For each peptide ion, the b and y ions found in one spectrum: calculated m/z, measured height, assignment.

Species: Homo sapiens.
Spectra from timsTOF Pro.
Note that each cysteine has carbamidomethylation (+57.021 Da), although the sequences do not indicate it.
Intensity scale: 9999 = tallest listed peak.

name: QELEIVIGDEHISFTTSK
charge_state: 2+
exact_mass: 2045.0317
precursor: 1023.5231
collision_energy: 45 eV
mz_array: [258.108, 335.193, 371.193, 436.240, 500.235, 583.309, 613.319, 670.341, 712.388, 783.425, 825.472, 882.493, 920.484, 997.520, 1049.526, 1221.575, 1263.622, 1334.659, 1433.727, 1546.811]
intensity_array: [4235, 6703, 5175, 7411, 8236, 3647, 6586, 5766, 6943, 1412, 2470, 1177, 7411, 4587, 3176, 1177, 5292, 9999, 6235, 3293]
label: ["b2", "y3", "b3", "y4", "b4", "y5", "b5", "y6", "b6", "y7", "b7", "b8", "y8", "b9", "y9", "y11", "b11", "y12", "y13", "y14"]

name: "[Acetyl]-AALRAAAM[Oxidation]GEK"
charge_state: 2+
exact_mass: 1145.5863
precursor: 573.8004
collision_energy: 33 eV
mz_array: [276.155, 298.176, 333.177, 480.212, 551.249, 814.424, 871.445, 1000.488]
intensity_array: [615, 3855, 9999, 3408, 559, 2235, 2849, 2737]
label: ["y2", "b3", "y3", "y4", "y5", "b8", "b9", "b10"]

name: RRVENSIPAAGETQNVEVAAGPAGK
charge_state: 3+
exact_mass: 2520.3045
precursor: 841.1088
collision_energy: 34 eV
mz_array: [372.224, 428.243, 500.283, 547.807, 571.320, 640.839, 670.388, 799.431, 833.923, 855.480, 1012.542, 1075.551, 1241.648, 1280.671]
intensity_array: [5610, 9999, 3049, 8534, 6708, 6098, 5000, 2561, 6342, 1341, 2805, 4389, 1586, 1219]
label: ["y4", "b7^2", "y6", "b10^2", "y7", "b12^2", "y8", "y9", "y18^2", "b7", "y11", "b21^2", "y13", "b12"]

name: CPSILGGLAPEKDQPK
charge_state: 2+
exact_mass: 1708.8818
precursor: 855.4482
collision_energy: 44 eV
mz_array: [244.166, 258.091, 345.123, 372.224, 458.207, 487.251, 571.291, 615.346, 628.312, 685.334, 744.389, 798.418, 841.441, 869.455, 912.479, 1025.563, 1082.584, 1139.605, 1252.690, 1452.806, 1466.731]
intensity_array: [3174, 3833, 5209, 1797, 4250, 4130, 9999, 1496, 2275, 1556, 1197, 2455, 5746, 2815, 4731, 1197, 2514, 1197, 1496, 599, 2096]
label: ["y2", "b2", "b3", "y3", "b4", "y4", "b5", "y5", "b6", "b7", "y6", "b8", "y7", "b9", "y8", "y9", "y10", "y11", "y12", "y14", "b14"]

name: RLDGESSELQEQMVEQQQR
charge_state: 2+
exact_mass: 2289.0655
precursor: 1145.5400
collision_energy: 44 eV
mz_array: [385.219, 559.295, 658.315, 1046.505, 1416.690]
intensity_array: [3281, 9999, 5937, 8749, 3750]
label: ["b3", "y4", "b6", "y8", "y11"]

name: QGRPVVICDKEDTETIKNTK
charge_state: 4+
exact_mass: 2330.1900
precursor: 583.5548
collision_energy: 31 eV
mz_array: [248.160, 319.193, 342.188, 362.203, 375.735, 439.241, 490.298, 538.310, 603.382, 637.378, 641.832, 653.846, 699.346, 704.430, 711.360, 750.462, 791.375, 814.391, 833.473, 847.917, 864.915, 910.493, 934.520, 1025.520, 1153.615, 1178.590]
intensity_array: [8417, 6332, 4167, 9164, 7416, 1666, 2333, 9999, 3667, 6249, 4084, 6000, 6000, 7997, 2917, 1916, 3750, 4167, 1750, 1750, 3584, 1666, 1999, 1833, 2917, 833]
label: ["y2", "b6^2", "b3", "y3", "b7^2", "b4", "y4", "b5", "y5", "b6", "b11^2", "y11^2", "b12^2", "y6", "y12^2", "b7", "y13^2", "b14^2", "y7", "y14^2", "b15^2", "b8", "y8", "b9", "b10", "y10"]

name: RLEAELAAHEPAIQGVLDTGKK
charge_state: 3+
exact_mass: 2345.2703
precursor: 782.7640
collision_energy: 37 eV
mz_array: [270.192, 275.208, 332.229, 356.703, 399.235, 427.740, 433.277, 470.272, 496.270, 529.814, 548.304, 560.791, 565.332, 599.315, 609.317, 613.859, 644.836, 661.388, 678.380, 701.378, 712.399, 746.910, 760.456, 765.407, 782.428, 783.436, 793.918, 817.478, 817.947, 843.452, 854.473, 874.489, 899.994, 945.536, 957.508, 991.532, 1008.031, 1036.542, 1058.620, 1100.590, 1120.575, 1129.658, 1226.710, 1401.749, 1492.812]
intensity_array: [1765, 933, 1075, 588, 1136, 1034, 2069, 203, 2536, 1542, 548, 4887, 446, 872, 1379, 1622, 1034, 507, 933, 872, 284, 973, 872, 527, 2109, 9999, 1014, 994, 1136, 1014, 1297, 832, 324, 446, 568, 507, 933, 203, 1846, 953, 1075, 548, 203, 426, 203]
label: ["b2", "y2", "y3", "b6^2", "b3", "b8^2", "y4", "b4", "b9^2", "y10^2", "y5", "b10^2", "y11^2", "b5", "b11^2", "y12^2", "b12^2", "y6", "y13^2", "b13^2", "b6", "y14^2", "y7", "b14^2", "y15^2", "b7", "b15^2", "y8", "y16^2", "b16^2", "b8", "y17^2", "b17^2", "y9", "b18^2", "b9", "b19^2", "b20^2", "y10", "b21^2", "b10", "y11", "y12", "b13", "y14"]

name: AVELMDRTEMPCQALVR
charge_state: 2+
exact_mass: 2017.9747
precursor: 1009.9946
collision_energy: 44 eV
mz_array: [413.239, 458.309, 916.456, 974.491, 1045.498]
intensity_array: [9511, 2683, 5610, 9999, 5122]
label: ["b4", "y4", "b8", "y8", "b9"]